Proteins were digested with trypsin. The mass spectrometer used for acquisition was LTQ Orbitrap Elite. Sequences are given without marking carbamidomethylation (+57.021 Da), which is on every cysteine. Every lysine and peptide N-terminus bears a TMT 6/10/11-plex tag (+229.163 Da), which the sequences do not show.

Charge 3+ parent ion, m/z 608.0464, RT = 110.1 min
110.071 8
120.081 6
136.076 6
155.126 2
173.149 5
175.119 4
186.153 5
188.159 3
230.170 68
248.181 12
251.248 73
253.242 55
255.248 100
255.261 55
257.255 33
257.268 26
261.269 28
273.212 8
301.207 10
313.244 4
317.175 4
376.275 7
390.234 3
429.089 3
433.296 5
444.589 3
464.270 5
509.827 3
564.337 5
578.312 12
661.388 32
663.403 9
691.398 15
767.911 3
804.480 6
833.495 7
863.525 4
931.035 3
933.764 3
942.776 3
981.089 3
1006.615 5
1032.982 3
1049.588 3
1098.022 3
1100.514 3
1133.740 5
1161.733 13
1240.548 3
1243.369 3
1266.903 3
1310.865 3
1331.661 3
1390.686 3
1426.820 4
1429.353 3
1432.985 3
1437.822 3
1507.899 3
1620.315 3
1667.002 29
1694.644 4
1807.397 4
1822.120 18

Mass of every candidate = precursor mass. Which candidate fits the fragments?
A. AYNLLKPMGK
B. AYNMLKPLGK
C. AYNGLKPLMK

AYNLLKPMGK, labeled A.

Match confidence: 0.99
Ions assigned: 230.170 = tag ion, 661.388 = y4, 1822.120 = prec, 691.398 = b4, 1161.733 = b6, 578.312 = b3, 301.207 = b1, 663.403 = a4, 273.212 = a1, 376.275 = y1, 804.480 = b5, 136.076 = imm(Y), 433.296 = y2, 564.337 = y3, 1133.740 = a6, 464.270 = b2, 509.827 = y5 2+